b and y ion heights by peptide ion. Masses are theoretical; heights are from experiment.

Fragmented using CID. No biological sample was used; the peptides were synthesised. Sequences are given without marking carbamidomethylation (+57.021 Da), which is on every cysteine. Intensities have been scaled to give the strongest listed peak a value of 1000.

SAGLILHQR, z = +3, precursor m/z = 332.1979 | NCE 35
159.076/345 <b2>
175.119/36 <y1>
220.622/36 <y3++>
277.164/36 <y4++>
303.178/55 <y2>
390.248/127 <y6++>
410.737/18 <b8++>
418.759/1000 <y7++>
440.236/55 <y3>
454.277/309 <y8++>
553.320/55 <y4>

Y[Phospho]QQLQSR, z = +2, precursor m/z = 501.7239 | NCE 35
175.119/100 <y1>
262.151/430 <y2>
372.096/1000 <b2>
380.209/30 <y6++>
390.210/330 <y3>
613.238/310 <b4>
631.352/740 <y5>
741.297/240 <b5>
759.411/30 <y6>
828.329/70 <b6>

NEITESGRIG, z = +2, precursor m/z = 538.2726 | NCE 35
189.123/80 <y2>
244.093/430 <b2>
245.143/60 <y5++>
345.224/60 <y3>
357.177/770 <b3>
402.246/270 <y4>
416.730/10 <y8++>
444.215/340 <b8++>
458.225/190 <b4>
481.251/30 <y9++>
489.278/340 <y5>
500.757/640 <b9++>
587.267/90 <b5>
618.321/270 <y6>
674.299/120 <b6>
719.368/1000 <y7>
731.321/20 <b7>
832.452/570 <y8>
887.422/260 <b8>

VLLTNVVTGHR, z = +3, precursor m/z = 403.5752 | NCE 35
185.103/210 <y3++>
213.160/200 <b2>
235.627/10 <y4++>
326.244/20 <b3>
369.199/20 <y3>
391.717/30 <y7++>
442.241/110 <y8++>
470.247/80 <y4>
498.783/1000 <y9++>
555.325/160 <y10++>
569.315/20 <y5>
640.403/50 <b6>

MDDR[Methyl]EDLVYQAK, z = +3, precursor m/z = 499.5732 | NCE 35
218.150/50 <y2>
247.075/80 <b2>
255.140/50 <y4++>
304.674/150 <y5++>
331.134/10 <b5++>
346.208/60 <y3>
361.216/90 <y6++>
362.102/30 <b3>
388.648/210 <b6++>
418.729/40 <y7++>
445.190/290 <b7++>
483.251/230 <y8++>
509.272/1000 <y4>
532.218/30 <b4>
568.309/40 <y9++>
576.255/20 <b9++>
608.340/580 <y5>
625.822/330 <y10++>
640.285/100 <b10++>
661.261/50 <b5>
675.803/40 <b11++>
683.336/880 <y11++>
721.424/90 <y6>
776.288/140 <b6>
836.451/10 <y7>
889.372/230 <b7>
988.440/40 <b8>

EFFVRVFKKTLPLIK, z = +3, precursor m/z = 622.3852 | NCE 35
260.197/60 <y2>
277.118/40 <b2>
342.736/10 <y6++>
373.281/20 <y3>
389.716/30 <b6++>
406.784/270 <y7++>
424.187/20 <b3>
470.334/220 <y4>
523.255/50 <b4>
527.298/50 <b8++>
544.366/60 <y9++>
583.418/200 <y5>
591.345/370 <b9++>
593.900/110 <y10++>
641.869/40 <b10++>
671.950/110 <y11++>
679.356/60 <b5>
684.465/550 <y6>
698.411/190 <b11++>
721.484/260 <y12++>
746.937/70 <b12++>
778.425/120 <b6>
795.019/1000 <y13++>
803.479/310 <b13++>
812.560/320 <y7>
860.021/960 <b14++>
868.553/110 <y14++>
925.493/100 <b7>
940.655/50 <y8>
1053.588/220 <b8>

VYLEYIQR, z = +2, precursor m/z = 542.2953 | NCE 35
175.119/236 <y1>
263.139/491 <b2>
303.178/146 <y2>
354.687/18 <y5++>
376.223/164 <b3>
411.229/164 <y6++>
416.262/200 <y3>
492.761/255 <y7++>
505.266/182 <b4>
579.325/309 <y4>
668.329/91 <b5>
708.367/418 <y5>
781.413/109 <b6>
821.452/1000 <y6>
909.472/218 <b7>
984.515/36 <y7>

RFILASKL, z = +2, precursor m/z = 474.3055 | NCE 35
260.197/100 <y2>
304.177/10 <b2>
347.229/90 <y3>
408.758/70 <b7++>
418.266/250 <y4>
530.345/260 <b4>
531.350/90 <y5>
601.382/720 <b5>
644.434/10 <y6>
688.414/1000 <b6>
791.503/20 <y7>
816.509/170 <b7>

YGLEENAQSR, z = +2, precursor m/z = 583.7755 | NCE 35
175.119/40 <y1>
221.092/160 <b2>
262.151/220 <y2>
288.148/20 <y5++>
334.176/130 <b3>
390.210/320 <y3>
417.191/40 <y7++>
461.247/350 <y4>
463.219/270 <b4>
473.733/440 <y8++>
502.244/80 <y9++>
575.290/790 <y5>
592.261/50 <b5>
704.332/1000 <y6>
706.304/80 <b6>
777.341/50 <b7>
833.375/980 <y7>
905.400/80 <b8>
946.459/150 <y8>
992.432/40 <b9>
1003.480/170 <y9>